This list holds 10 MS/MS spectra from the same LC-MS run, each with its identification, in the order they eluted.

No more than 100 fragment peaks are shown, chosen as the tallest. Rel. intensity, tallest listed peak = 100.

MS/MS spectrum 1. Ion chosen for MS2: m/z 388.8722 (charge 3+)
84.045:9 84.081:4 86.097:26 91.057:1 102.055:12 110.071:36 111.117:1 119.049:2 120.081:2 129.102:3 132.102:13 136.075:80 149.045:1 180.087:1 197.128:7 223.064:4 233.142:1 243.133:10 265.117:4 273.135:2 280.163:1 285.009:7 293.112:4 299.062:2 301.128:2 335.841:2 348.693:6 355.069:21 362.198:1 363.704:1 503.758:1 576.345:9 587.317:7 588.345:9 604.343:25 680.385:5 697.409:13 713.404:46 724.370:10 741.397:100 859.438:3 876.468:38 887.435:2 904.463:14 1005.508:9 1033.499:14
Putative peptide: RRGPHHYEL
Reliability: 99%
Fragment assignments:
84.045,Imm-E-H2O
86.097,Imm-L/I
102.055,Imm-E
110.071,Imm-H
132.102,y1
136.075,Imm-Y
243.133,y2-H2O
265.117,internal YE-CO
273.135,internal HY-CO
293.112,internal YE
301.128,internal HY
362.198,b6-H2O²⁺
576.345,a5
587.317,b5-NH3
604.343,b5
713.404,a6
724.370,b6-NH3
741.397,b6
876.468,a7
887.435,b7-NH3
904.463,b7
1005.508,a8
1033.499,b8

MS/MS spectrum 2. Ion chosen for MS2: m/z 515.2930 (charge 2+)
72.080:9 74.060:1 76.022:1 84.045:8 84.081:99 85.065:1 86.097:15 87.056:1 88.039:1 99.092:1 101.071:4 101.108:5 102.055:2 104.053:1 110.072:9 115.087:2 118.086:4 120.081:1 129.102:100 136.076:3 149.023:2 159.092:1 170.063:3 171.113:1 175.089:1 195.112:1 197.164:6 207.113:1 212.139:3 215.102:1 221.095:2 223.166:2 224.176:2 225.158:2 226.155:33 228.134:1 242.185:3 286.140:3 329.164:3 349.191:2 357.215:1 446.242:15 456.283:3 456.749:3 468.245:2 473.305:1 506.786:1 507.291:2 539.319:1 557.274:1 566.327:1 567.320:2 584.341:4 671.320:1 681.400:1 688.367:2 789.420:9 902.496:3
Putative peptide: KLDVQPKCV
Reliability: 99%
Fragment assignments:
72.080,Imm-V
84.045,Imm-Q-NH3
84.081,Imm-K-NH3
86.097,Imm-L/I
88.039,Imm-D
101.071,Imm-Q
101.108,a1
118.086,y1
221.095,y2
224.176,b2-H2O
225.158,b2-NH3
242.185,b2
349.191,y3
357.215,b3
446.242,y4
456.283,b4
456.749,b8²⁺
506.786,precursor-NH3²⁺
557.274,y5-NH3
566.327,b5-H2O
567.320,b5-NH3
584.341,b5
681.400,b6

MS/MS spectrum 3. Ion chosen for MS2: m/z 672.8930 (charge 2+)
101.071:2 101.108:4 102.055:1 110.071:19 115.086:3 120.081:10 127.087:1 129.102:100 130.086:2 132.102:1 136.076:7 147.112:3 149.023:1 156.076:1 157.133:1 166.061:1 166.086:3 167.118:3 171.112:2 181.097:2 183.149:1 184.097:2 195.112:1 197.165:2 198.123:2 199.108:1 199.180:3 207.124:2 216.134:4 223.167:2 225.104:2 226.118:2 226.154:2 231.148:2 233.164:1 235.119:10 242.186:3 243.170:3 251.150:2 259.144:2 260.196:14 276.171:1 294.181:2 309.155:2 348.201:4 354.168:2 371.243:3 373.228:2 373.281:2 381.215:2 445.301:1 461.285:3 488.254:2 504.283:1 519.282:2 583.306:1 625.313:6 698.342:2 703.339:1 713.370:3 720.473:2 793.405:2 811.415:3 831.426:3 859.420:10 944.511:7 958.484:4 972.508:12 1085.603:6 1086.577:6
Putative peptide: KMLDHPHIIKL
Reliability: 99%
Fragment assignments:
101.108,a1
110.071,Imm-H
132.102,y1
242.186,y2-H2O
243.170,y2-NH3
260.196,y2
348.201,internal PHI
373.228,b3
373.281,y3
461.285,internal PHII
488.254,b4
625.313,b5
720.473,y6
831.426,a7
859.420,b7
944.511,a8
972.508,b8

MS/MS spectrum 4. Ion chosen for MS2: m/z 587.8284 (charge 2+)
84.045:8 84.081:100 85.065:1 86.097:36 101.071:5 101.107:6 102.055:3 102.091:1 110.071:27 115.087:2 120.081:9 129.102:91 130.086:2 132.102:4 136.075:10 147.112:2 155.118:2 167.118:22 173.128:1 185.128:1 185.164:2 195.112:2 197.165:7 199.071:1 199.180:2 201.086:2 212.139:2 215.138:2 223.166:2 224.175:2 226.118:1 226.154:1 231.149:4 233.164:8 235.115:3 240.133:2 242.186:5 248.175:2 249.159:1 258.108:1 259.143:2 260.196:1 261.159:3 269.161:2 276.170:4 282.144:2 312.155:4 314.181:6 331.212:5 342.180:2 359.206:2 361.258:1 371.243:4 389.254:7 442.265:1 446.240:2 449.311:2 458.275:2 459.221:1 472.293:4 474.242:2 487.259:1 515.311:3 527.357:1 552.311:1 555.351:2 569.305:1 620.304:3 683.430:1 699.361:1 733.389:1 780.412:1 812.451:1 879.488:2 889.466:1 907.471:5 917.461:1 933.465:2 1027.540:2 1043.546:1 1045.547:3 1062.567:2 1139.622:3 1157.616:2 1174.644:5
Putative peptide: KLAELKQECL
Reliability: 90%
Fragment assignments:
84.045,Imm-E-H2O
84.081,Imm-K-NH3
86.097,Imm-L/I
101.071,Imm-Q
101.107,a1
102.055,Imm-E
132.102,y1
224.175,b2-H2O
235.115,y2
242.186,b2
442.265,b4
527.357,a5
555.351,b5
620.304,y5
733.389,y6
933.465,y8
1043.546,b9
1174.644,precursor

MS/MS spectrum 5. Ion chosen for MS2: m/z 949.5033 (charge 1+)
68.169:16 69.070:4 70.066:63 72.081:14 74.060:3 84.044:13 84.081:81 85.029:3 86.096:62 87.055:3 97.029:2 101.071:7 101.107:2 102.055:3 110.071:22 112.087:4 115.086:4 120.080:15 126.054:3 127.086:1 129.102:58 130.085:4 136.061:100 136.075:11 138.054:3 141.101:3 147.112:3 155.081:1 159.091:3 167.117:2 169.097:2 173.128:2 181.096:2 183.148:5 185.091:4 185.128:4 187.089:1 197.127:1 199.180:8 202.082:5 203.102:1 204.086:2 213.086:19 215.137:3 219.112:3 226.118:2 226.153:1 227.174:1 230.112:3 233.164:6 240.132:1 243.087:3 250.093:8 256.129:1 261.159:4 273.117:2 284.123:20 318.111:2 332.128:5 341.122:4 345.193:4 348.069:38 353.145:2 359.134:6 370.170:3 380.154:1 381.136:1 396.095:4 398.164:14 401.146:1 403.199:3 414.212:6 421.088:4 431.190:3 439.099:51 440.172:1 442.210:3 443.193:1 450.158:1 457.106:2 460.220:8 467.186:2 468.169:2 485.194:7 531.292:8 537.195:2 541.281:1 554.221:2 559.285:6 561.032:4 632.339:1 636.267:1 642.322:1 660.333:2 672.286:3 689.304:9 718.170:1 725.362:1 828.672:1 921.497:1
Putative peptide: KLCDVTTGL
Reliability: 90%
Fragment assignments:
72.081,Imm-V
74.060,Imm-T
84.081,Imm-K-NH3
86.096,Imm-L/I
101.107,a1
345.193,b3
442.210,b4-H2O
443.193,b4-NH3
460.220,b4
531.292,a5
541.281,b5-H2O
559.285,b5
632.339,a6
642.322,b6-H2O
660.333,b6

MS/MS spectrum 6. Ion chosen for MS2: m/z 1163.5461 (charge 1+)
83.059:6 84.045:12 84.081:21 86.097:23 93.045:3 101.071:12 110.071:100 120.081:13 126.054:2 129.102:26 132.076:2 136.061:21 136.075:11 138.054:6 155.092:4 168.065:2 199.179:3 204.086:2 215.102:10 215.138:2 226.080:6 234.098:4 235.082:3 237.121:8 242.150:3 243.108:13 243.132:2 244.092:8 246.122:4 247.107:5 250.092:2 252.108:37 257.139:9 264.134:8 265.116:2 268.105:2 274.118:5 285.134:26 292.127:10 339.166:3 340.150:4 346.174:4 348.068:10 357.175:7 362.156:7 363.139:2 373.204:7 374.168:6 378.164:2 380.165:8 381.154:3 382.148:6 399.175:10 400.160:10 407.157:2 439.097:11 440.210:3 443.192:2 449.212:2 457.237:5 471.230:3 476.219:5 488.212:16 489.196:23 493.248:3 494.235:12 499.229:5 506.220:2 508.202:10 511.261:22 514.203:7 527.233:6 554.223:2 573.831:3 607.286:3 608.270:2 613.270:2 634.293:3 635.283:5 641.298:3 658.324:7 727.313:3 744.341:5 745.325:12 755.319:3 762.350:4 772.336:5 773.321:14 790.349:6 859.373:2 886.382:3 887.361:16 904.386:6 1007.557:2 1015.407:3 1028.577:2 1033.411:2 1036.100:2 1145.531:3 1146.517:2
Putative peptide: QYVDFHNQL
Reliability: 99%
Fragment assignments:
84.045,Imm-Q-NH3
86.097,Imm-L/I
101.071,a1
110.071,Imm-H
120.081,Imm-F
136.075,Imm-Y
215.102,internal VD
242.150,y2-H2O
243.108,internal NQ
252.108,internal HN
257.139,internal FH-CO
264.134,a2
285.134,internal FH
292.127,b2
378.164,internal YVD
380.165,internal HNQ
399.175,internal FHN
400.160,internal DFH
488.212,b4-H2O
489.196,b4-NH3
493.248,y4-H2O
494.235,y4-NH3
499.229,internal VDFH
506.220,b4
511.261,y4
514.203,internal DFHN
527.233,internal FHNQ
635.283,b5-H2O
641.298,y5-NH3
658.324,y5
762.350,a6
772.336,b6-H2O
773.321,b6-NH3
790.349,b6
886.382,b7-H2O
887.361,b7-NH3
904.386,b7
1015.407,b8-NH3
1145.531,precursor-H2O
1146.517,precursor-NH3

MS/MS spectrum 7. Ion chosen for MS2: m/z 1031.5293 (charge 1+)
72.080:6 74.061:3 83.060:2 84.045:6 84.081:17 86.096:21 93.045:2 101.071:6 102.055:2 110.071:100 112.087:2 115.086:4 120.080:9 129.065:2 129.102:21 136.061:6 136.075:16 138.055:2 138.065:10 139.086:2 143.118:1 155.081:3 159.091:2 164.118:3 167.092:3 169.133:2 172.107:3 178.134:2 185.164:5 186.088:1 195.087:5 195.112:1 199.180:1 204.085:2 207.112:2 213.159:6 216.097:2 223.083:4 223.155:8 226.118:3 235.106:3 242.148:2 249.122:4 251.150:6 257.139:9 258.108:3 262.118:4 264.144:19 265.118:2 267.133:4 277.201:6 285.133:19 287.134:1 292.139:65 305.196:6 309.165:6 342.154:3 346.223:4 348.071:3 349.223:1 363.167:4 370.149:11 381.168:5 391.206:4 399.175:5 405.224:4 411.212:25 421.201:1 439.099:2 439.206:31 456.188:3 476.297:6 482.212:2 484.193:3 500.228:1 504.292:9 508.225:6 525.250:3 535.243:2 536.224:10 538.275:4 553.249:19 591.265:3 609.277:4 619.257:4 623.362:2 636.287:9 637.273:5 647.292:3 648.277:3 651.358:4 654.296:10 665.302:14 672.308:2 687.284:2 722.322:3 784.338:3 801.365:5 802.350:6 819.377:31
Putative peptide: VLPGHFNTF
Reliability: 99%
Fragment assignments:
72.080,Imm-V
74.061,Imm-T
86.096,Imm-L/I
110.071,Imm-H
120.080,Imm-F
185.164,a2
213.159,b2
249.122,y2-H2O
267.133,y2
292.139,internal PGH
342.154,internal GHF
349.223,b4-H2O
363.167,y3-H2O
399.175,internal HFN
405.224,internal LPGH
439.206,internal PGHF
476.297,a5
504.292,b5
553.249,internal PGHFN
623.362,a6
647.292,y5-H2O
648.277,y5-NH3
651.358,b6
654.296,internal PGHFNT
665.302,y5
722.322,y6
801.365,y7-H2O
802.350,y7-NH3
819.377,y7

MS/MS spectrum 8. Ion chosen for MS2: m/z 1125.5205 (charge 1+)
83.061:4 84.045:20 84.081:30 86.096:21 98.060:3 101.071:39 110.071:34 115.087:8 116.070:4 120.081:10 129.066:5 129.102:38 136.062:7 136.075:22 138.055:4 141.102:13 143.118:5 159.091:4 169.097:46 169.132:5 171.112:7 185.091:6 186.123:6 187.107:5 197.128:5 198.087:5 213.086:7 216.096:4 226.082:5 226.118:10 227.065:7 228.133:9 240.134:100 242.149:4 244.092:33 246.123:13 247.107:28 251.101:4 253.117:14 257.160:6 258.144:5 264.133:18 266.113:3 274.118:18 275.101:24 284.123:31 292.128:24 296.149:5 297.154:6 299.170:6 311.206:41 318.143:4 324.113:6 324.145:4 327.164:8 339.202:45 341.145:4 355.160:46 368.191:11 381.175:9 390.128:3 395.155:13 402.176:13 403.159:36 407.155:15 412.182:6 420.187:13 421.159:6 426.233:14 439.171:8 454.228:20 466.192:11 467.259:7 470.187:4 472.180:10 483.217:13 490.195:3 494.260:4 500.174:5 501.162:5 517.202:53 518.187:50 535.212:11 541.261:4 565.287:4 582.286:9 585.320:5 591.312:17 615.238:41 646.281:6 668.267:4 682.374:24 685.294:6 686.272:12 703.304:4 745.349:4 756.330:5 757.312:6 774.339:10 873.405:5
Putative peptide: QYQDPAAVSF
Reliability: 99%
Fragment assignments:
84.045,Imm-Q-NH3
101.071,a1
120.081,Imm-F
136.075,Imm-Y
253.117,y2
264.133,a2
292.128,b2
420.187,b3
494.260,y5
535.212,b4
591.312,y6
615.238,b5-NH3
685.294,b6-H2O
686.272,b6-NH3
703.304,b6
756.330,b7-H2O
757.312,b7-NH3
774.339,b7
873.405,b8

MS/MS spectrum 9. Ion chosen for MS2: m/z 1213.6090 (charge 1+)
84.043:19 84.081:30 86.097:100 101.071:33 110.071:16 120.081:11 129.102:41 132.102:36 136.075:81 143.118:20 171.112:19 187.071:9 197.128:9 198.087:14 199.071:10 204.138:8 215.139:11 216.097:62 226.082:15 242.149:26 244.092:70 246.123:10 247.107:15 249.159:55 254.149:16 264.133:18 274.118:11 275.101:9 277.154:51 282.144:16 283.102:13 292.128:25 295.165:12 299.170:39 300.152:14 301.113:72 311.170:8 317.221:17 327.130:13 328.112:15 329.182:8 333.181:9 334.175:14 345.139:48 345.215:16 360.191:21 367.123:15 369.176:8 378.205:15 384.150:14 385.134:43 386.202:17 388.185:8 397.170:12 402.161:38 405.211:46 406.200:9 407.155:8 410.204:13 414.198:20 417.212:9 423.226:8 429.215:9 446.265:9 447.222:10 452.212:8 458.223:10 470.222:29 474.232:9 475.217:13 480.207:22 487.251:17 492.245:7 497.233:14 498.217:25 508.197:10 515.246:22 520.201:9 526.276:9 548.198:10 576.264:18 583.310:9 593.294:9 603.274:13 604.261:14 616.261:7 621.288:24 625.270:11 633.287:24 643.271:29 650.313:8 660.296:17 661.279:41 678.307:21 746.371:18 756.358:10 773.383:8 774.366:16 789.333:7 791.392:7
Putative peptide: YLTNEGIQYL
Reliability: 99%
Fragment assignments:
86.097,Imm-L/I
101.071,Imm-Q
132.102,y1
136.075,Imm-Y
249.159,a2
277.154,b2
282.144,internal EGI-H2O
283.102,internal NEG-H2O
295.165,y2
299.170,internal GIQ
300.152,internal EGI
301.113,internal NEG
311.170,internal LTN-H2O
327.130,internal TNE-H2O
329.182,internal LTN
345.139,internal TNE
378.205,b3
402.161,internal TNEG
405.211,y3-H2O
414.198,internal NEGI
423.226,y3
458.223,internal LTNE
492.245,b4
593.294,a5
603.274,b5-H2O
604.261,b5-NH3
621.288,b5
650.313,a6
660.296,b6-H2O
661.279,b6-NH3
678.307,b6
773.383,b7-H2O
774.366,b7-NH3
791.392,b7

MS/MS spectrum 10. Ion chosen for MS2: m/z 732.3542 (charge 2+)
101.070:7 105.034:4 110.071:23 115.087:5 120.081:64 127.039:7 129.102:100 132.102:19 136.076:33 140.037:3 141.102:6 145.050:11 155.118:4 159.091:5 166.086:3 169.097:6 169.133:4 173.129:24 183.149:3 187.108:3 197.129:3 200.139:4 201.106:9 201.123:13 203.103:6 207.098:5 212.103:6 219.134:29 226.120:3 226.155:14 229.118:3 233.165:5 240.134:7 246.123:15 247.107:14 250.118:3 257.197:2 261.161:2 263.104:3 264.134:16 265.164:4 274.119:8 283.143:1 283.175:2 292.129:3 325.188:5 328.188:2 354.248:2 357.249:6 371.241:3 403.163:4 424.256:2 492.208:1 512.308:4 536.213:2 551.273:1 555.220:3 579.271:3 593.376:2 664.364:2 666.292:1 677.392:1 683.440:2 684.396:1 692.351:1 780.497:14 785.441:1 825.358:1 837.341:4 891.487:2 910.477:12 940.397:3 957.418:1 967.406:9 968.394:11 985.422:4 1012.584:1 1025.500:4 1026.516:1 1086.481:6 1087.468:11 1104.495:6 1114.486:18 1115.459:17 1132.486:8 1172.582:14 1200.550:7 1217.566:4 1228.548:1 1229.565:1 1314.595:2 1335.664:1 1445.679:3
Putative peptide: QYFDSRGMFISI
Reliability: 99%
Fragment assignments:
101.070,a1
120.081,Imm-F
132.102,y1
136.076,Imm-Y
201.123,y2-H2O
219.134,y2
233.165,internal FI-CO
261.161,internal FI
263.104,internal FD
264.134,a2
274.119,b2-H2O
292.129,b2
536.213,b4-H2O
837.341,b7-NH3
910.477,y8
957.418,a8
967.406,b8-H2O
968.394,b8-NH3
985.422,b8
1025.500,y9
1104.495,a9
1114.486,b9-H2O
1115.459,b9-NH3
1132.486,b9
1172.582,y10
1228.548,b10-NH3
1314.595,b11-H2O
1335.664,y11

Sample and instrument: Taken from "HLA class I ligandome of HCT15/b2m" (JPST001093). Taxonomy: Homo sapiens. Immunopeptidomics study profiling the HLA class I ligandome (peptides presented by HLA class I) of the colorectal cancer cell line HCT15 carrying beta-2-microglobulin (HCT15/b2m). HLA class I complexes were immunoprecipitated with the W6/32 antibody and the eluted peptides analysed by LC-MS/MS; a single run is deposited. No protease was added before measurement. The experiment used Q Exactive as its mass spectrometer.